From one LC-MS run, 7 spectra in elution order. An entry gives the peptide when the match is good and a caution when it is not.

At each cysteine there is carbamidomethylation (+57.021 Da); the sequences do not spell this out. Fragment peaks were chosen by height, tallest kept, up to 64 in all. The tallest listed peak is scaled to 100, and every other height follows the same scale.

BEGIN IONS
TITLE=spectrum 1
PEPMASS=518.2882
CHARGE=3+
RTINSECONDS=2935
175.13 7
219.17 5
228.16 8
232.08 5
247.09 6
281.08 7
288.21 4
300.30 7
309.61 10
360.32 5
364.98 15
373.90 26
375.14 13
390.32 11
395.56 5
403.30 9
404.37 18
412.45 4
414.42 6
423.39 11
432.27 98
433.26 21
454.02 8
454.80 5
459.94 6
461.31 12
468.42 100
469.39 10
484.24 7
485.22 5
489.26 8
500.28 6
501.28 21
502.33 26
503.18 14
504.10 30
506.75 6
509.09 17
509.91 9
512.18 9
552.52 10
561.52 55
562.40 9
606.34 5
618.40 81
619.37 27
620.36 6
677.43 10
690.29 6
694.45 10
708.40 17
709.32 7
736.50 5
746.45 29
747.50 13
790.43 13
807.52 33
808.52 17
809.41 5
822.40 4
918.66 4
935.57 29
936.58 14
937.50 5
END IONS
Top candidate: LSAHDALVQVSGSLR - almost certain, 99%
Modifications: none | Monoisotopic mass: 1551.8369 Da | Stretches of unproven order: L1-L7, V10-S11, G12-S13
Fragment annotation:
- 468.42: b9^2
- 432.27: y4
- 618.40: y6
- 561.52: b11^2
- 807.52: b8
- 935.57: b9
- 746.45: y7
- 619.37: y6 isotope
- 373.90: y7^2
- 502.33: y5-NH3
- 501.28: y5-H2O
- 433.26: y4 isotope
- 404.37: b8^2
- 808.52: b8 isotope
- 708.40: b7
- 936.58: b9 isotope
- 747.50: y7 isotope
- 423.39: y8^2
- 552.52: b11-H2O^2
- 175.13: y1
- 709.32: b7 isotope
- 288.21: y2

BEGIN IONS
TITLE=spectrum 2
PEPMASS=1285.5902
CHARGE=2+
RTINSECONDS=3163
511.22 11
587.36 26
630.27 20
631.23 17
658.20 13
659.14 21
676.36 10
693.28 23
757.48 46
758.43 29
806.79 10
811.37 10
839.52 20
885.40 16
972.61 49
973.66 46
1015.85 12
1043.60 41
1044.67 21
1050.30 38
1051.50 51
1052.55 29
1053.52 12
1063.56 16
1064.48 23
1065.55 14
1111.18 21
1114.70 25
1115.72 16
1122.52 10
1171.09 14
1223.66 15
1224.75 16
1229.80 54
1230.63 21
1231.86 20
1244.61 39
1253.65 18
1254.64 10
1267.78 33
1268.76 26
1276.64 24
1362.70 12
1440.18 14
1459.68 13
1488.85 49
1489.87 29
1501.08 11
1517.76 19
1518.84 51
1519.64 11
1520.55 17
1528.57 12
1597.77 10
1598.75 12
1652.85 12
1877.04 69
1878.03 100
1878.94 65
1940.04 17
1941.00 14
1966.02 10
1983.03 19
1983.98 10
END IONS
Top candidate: QANMTM[+15.9949]PQYCVDAASQGLGGLQGR as its M+1 isotope - about even, 50% / QANM[+15.9949]TMPQYCVDAASQGLGGLQGR as its M+1 isotope - about even, 40%
Positional isomers that this scan does not fully resolve.
Fragment annotation (best match):
- 1877.04: y18
- 1229.80: y13
- 972.61: y10
- 1488.85: y15
- 757.48: y8
- 1043.60: y11
- 758.43: y8 isotope
- 1489.87: y15 isotope
- 587.36: y6
- 1114.70: y12
- 693.28: b6
- 1064.48: b9-NH3
- 1044.67: y11 isotope
- 1230.63: y13 isotope
- 1983.03: b18
- 1063.56: b9-H2O
- 1115.72: y12 isotope
- 1223.66: b10-H2O
- 1065.55: b9-NH3 isotope
- 1598.75: b14 isotope
- 1597.77: b14
- 676.36: b6-NH3
- 1983.98: b18 isotope

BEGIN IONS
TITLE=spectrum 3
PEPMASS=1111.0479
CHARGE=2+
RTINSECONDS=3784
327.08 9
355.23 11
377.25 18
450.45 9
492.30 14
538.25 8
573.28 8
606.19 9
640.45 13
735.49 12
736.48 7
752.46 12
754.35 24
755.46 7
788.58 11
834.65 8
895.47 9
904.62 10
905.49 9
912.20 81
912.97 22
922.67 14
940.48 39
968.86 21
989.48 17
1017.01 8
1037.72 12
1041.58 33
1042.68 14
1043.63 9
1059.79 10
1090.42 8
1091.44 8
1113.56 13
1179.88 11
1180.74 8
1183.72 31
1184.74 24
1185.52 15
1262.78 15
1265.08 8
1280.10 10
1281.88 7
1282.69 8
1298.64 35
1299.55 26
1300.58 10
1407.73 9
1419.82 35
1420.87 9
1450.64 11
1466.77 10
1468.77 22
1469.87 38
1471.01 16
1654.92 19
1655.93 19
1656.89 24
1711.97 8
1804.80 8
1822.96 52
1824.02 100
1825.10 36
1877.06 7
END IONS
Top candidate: VANLPAGEGLN[+0.9840]AATGEYVDMVK as its M+1 isotope - highly likely, 90%
Modifications: deamidation on N11 | Monoisotopic mass: 2219.0780 Da | Stretches of unproven order: V1-N3, P5-A6, G7-E8, G9-L10, G15-E16, Y17-V18, M20-K22
Fragment annotation:
- 912.20: y18^2
- 1822.96: y18
- 940.48: y8
- 1298.64: y12
- 1041.58: y9
- 1183.72: y11
- 1299.55: y12 isotope
- 1184.74: y11 isotope
- 754.35: y6
- 1468.77: y14
- 968.86: y19^2
- 1655.93: y16 isotope
- 1654.92: y16
- 377.25: y3
- 1262.78: b14-H2O
- 1042.68: y9 isotope
- 922.67: b10
- 492.30: y4
- 735.49: b8-NH3
- 1037.72: b11
- 752.46: b8
- 904.62: b10-H2O
- 1466.77: b16
- 1711.97: b18-NH3
- 573.28: y5-H2O
- 538.25: a6
- 755.46: y6 isotope

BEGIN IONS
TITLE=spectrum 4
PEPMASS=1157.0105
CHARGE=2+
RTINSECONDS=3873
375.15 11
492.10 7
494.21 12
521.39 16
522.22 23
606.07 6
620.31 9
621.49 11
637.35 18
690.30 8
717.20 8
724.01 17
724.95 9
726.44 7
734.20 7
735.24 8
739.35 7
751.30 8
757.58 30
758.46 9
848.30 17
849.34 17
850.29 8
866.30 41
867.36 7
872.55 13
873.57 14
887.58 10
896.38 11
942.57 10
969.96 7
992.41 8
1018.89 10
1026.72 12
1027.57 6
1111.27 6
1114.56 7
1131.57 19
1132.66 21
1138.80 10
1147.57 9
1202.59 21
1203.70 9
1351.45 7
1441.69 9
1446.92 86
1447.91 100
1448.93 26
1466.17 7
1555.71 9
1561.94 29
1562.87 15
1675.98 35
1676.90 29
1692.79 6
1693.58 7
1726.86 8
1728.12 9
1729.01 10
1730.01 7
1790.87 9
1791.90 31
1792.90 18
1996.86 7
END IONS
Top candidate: MENFN[+0.9840]N[+0.9840]DPFACVDHVGFAVK - more likely than not, 70% / MENFN[+0.9840]NDPFACVDHVGFAVK as its M+1 isotope - less likely, 15% / MENFNN[+0.9840]DPFACVDHVGFAVK as its M+1 isotope - less likely, 10%
Either deamidation, or the instrument picked a heavier isotope.
Fragment annotation (best match):
- 1446.92: y13
- 1791.90: y16
- 757.58: y7
- 1561.94: y14
- 522.22: b4
- 1202.59: y11
- 1131.57: y10
- 637.35: b5
- 849.34: b7-H2O
- 724.01: y13^2
- 521.39: y5
- 1562.87: y14 isotope
- 872.55: y8
- 494.21: a4
- 896.38: y16^2
- 375.15: b3
- 887.58: y16-H2O^2
- 758.46: y7 isotope
- 1441.69: b12
- 620.31: b5-NH3 or y6
- 1203.70: y11 isotope
- 735.24: b6-NH3
- 734.20: b6-H2O
- 969.96: y17^2
- 1114.56: y10-NH3
- 1996.86: b17
- 739.35: y7-H2O
- 1111.27: b9

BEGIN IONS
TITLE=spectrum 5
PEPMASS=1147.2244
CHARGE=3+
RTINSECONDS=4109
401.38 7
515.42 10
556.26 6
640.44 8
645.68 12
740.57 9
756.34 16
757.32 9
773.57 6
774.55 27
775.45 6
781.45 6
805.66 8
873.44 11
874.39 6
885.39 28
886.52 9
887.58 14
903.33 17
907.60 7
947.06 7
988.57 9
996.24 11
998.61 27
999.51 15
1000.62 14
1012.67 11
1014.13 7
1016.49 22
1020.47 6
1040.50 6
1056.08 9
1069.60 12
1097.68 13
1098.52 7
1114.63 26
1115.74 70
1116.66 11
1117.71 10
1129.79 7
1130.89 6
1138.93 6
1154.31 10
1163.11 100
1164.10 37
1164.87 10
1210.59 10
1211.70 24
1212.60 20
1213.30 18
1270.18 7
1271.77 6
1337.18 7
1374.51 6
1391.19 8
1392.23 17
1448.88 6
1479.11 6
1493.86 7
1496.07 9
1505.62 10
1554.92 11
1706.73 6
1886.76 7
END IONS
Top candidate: not identified

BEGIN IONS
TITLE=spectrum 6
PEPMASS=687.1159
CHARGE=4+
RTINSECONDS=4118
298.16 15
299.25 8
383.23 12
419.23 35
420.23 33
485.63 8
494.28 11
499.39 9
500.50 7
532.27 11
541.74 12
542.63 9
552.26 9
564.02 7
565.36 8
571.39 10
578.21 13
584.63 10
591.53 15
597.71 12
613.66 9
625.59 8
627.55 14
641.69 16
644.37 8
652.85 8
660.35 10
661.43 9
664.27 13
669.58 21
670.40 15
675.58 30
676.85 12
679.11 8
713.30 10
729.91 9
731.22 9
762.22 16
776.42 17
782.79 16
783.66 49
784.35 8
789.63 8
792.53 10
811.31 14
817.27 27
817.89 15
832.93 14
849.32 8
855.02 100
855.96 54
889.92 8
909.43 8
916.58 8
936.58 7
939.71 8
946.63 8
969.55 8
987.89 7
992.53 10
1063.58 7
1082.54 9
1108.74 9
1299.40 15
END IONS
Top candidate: AIIFN[+0.9840]HSGQIVSVGQKEFEQIFPR - more likely than not, 75% / AIIFNHSGQ[+0.9840]IVSVGQKEFEQIFPR - less likely, 15%
Positional isomers that this scan does not fully resolve.
Fragment annotation (best match):
- 419.23: y3
- 675.58: b13-H2O^2
- 782.79: y13^2
- 591.53: b11^2
- 298.16: b3
- 541.74: b10^2
- 532.27: y4
- 713.30: b14^2
- 660.35: y5
- 1082.54: b10
- 784.35: b7
- 789.63: y6
- 969.55: b9
- 936.58: y7

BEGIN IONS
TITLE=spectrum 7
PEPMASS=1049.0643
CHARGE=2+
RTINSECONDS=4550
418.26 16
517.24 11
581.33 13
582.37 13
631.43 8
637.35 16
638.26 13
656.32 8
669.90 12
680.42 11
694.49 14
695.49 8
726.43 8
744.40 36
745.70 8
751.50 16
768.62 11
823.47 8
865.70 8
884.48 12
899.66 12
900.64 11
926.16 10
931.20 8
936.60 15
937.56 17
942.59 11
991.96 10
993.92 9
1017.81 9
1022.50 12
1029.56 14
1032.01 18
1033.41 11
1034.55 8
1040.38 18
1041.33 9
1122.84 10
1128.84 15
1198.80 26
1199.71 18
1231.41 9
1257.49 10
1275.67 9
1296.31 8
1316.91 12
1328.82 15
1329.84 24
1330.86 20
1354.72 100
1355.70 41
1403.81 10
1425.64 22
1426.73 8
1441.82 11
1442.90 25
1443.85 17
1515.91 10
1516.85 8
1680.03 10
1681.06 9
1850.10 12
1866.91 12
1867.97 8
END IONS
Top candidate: NVNLTILMFNNQ[+0.9840]IYGLTK - about even, 55% / NVNLTILMFNN[+0.9840]QIYGLTK - less likely, 25% / NVNLTILMFN[+0.9840]NQIYGLTK - less likely, 15%
Positional isomers that this scan does not fully resolve.
Fragment annotation (best match):
- 1198.80: y10
- 1442.90: y12
- 1329.84: y11
- 1330.86: y11 isotope
- 1040.38: precursor-H2O^2
- 1199.71: y10 isotope
- 1443.85: y12 isotope
- 937.56: y8
- 418.26: y4
- 751.50: b7-NH3
- 637.35: b6-H2O
- 694.49: y6
- 1029.56: b9-NH3
- 581.33: y5
- 899.66: b8
- 1850.10: b16
- 942.59: y16^2
- 768.62: b7
- 1403.81: b12
- 1680.03: b14
- 1681.06: b14 isotope
- 823.47: y7
- 695.49: y6 isotope

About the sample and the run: Sample species: Cutibacterium granulosum DSM 20700. Protease for the digest: trypsin. The fragmentation method was CID, and the measurements were made on Orbitrap Fusion Lumos. MS2 resolution: low (0.5 m/z tolerance).